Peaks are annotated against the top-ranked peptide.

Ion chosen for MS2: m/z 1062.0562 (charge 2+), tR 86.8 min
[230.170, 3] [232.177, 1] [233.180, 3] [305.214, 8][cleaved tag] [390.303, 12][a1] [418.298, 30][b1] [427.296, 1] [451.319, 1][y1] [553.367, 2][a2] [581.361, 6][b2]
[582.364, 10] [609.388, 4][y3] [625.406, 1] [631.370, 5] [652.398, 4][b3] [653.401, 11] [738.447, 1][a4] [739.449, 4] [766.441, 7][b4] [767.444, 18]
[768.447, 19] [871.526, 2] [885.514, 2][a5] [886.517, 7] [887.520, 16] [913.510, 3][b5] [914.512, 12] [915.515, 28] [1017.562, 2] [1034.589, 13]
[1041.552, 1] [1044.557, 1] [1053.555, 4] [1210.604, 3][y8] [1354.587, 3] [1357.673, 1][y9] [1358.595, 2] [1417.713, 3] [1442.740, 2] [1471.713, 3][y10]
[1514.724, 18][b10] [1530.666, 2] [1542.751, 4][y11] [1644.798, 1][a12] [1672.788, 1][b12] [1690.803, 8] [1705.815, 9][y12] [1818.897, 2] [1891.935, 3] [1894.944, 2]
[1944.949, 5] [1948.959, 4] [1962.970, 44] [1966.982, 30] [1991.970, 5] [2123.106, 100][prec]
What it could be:
  [+304.2071]-IYANFFPYGDASK[+304.2071] with a sodium ion in place of a proton (+21.982 Da) (unlocalised) - probable, 90%
Neutral mass: 2122.098 Da

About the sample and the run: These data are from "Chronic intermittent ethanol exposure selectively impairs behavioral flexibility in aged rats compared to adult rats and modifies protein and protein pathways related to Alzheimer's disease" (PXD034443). The sample originates from Rattus norvegicus. Experimental condition: material: hippocampus; time: aged (70 weeks old at start); tmt mix: ethanol gavage and water gavage rats; fraction: 5. Protein digestion was performed with trypsin. These spectra were measured on Q Exactive HF.